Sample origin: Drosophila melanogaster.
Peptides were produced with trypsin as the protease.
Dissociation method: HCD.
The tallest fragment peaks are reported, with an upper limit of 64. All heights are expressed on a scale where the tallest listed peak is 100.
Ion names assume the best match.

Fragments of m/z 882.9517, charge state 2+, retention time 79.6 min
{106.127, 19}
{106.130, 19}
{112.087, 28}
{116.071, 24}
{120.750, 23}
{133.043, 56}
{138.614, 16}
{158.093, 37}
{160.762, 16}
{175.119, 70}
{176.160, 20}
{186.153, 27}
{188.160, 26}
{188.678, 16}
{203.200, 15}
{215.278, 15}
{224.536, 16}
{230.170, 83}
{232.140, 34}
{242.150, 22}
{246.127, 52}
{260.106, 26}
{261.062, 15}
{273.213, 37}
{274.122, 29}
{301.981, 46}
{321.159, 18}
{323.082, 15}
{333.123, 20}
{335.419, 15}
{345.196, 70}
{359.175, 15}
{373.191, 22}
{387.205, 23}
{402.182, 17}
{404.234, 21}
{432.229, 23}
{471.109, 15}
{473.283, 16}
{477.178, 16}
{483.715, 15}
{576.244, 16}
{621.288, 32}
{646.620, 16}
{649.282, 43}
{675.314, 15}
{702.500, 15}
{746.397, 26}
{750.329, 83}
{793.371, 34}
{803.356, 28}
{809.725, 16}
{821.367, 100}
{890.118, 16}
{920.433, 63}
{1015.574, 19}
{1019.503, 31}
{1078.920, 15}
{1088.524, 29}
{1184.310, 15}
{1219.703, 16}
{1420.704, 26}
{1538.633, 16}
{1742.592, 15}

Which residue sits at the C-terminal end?
Arginine, written R.

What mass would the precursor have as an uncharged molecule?
1763.889 Da, calculated as (m/z − 1.00728) × 2.

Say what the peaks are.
{"175.119": "y1 +R", "232.140": "y2 +G", "473.283": "y4 +LQ", "746.397": "y6 +C[Carbamidomethyl]L", "1015.574": "y9 +AVV", "1420.704": "y13", "345.196": "b1 +[TMT6plex]-D", "432.229": "b2 +S", "649.282": "b4 +GC[Carbamidomethyl]", "750.329": "b5 +T", "821.367": "b6 +A", "920.433": "b7 +V", "1019.503": "b8 +V", "158.093": "y1-NH3", "803.356": "b6-H2O", "404.234": "a2", "621.288": "a4", "793.371": "a6", "333.123": "int(C[Carbamidomethyl]TA)", "359.175": "int(VVC[Carbamidomethyl])", "373.191": "int(VC[Carbamidomethyl]L)", "387.205": "int(C[Carbamidomethyl]LL)", "112.087": "R-NH3 immonium", "133.043": "C(cam) immonium", "230.170": "tag ion"}

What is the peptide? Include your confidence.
{"[TMT6plex]-DSGC[Carbamidomethyl]TAVVC[Carbamidomethyl]LLQGR": "very high"}